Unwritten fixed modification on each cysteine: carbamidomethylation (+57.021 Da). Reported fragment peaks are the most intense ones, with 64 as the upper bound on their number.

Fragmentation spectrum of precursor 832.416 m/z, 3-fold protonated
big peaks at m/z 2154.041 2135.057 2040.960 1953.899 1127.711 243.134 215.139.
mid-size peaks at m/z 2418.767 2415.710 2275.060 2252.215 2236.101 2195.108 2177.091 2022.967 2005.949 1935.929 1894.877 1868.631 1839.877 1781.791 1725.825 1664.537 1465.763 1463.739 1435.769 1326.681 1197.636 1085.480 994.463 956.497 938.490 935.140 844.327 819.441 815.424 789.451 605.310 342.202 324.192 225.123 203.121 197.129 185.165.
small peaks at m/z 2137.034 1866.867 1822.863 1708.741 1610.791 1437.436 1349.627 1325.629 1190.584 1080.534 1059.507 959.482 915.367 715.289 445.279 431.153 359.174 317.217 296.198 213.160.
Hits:
  ELVLSNNDFHEAGIHTLCQGLK - 0.99
PTMs: only the fixed ones | Theoretical neutral mass: 2494.2275 Da | Bond coverage: 15 of 21 | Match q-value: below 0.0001 | Protein: Ribonuclease inhibitor (Rnh1, P29315) | Location: 169-190 | Protein's organism: Rattus norvegicus | Neutral mass: 2494.226 Da | Residues whose order the peaks leave open: E1-L2, A12-I14, T16-L17, G20-K22
Matched peaks: {"2040.96": "y18", "2154.04": "y19", "243.13": "b2", "215.14": "a2", "1953.90": "y17", "342.20": "b3", "956.50": "y8", "2022.97": "y18-H2O", "1197.64": "y11", "1326.68": "y12", "819.44": "y7", "1839.88": "y16", "605.31": "y5", "1463.74": "y13", "2236.10": "y20-NH3", "324.19": "b3-H2O", "1725.83": "y15", "225.12": "b2-H2O", "185.17": "int. LV-CO", "1935.93": "y17-H2O", "938.49": "y8-H2O", "213.16": "int. LV", "317.22": "y3", "431.15": "int. SNND", "445.28": "y4", "1610.79": "y14", "2137.03": "y19-NH3", "1822.86": "y16-NH3"}

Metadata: Source organism: Rattus norvegicus. The proteins had been digested by trypsin. The instrument used was Q Exactive.